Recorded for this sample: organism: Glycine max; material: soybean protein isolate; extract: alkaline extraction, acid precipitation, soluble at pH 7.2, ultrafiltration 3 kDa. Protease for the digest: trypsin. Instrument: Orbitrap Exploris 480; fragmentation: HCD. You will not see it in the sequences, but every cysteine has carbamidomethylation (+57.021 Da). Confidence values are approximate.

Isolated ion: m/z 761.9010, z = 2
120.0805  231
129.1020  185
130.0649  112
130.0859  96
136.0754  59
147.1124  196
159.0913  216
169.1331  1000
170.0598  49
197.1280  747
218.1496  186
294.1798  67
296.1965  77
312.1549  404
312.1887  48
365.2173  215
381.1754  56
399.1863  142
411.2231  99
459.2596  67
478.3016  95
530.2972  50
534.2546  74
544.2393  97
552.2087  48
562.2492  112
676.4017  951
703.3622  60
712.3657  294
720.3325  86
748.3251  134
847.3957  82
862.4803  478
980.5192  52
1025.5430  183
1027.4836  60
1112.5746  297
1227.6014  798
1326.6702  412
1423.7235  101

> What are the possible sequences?
#1 VPVDSYWPTLFAK | 99%

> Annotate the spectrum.
a2 (169.1331); y6 (676.4017); y10 (1227.6014); b2 (197.1280); y7 (862.4803); y11 (1326.6702); int. PVD (312.1549); y9 (1112.5746); y12²⁺ (712.3657); immonium F (120.0805); immonium W (159.0913); y3 (365.2173); y1 (147.1124); y2 (218.1496); y1-H2O (129.1020); y8 (1025.5430); int. PVDS (399.1863); int. PVDSYW (748.3251); int. PVDSY (562.2492); y12 (1423.7235); b4 (411.2231); y1-NH3 (130.0859); y4 (478.3016); b7 (847.3957); b3 (296.1965); int. PTLF (459.2596); int. PTL-H2O (294.1798); b9-H2O (1027.4836); y12-H2O²⁺ (703.3622); immonium Y (136.0754); int. PTLFA (530.2972); int. DSYW (552.2087); int. PTL (312.1887)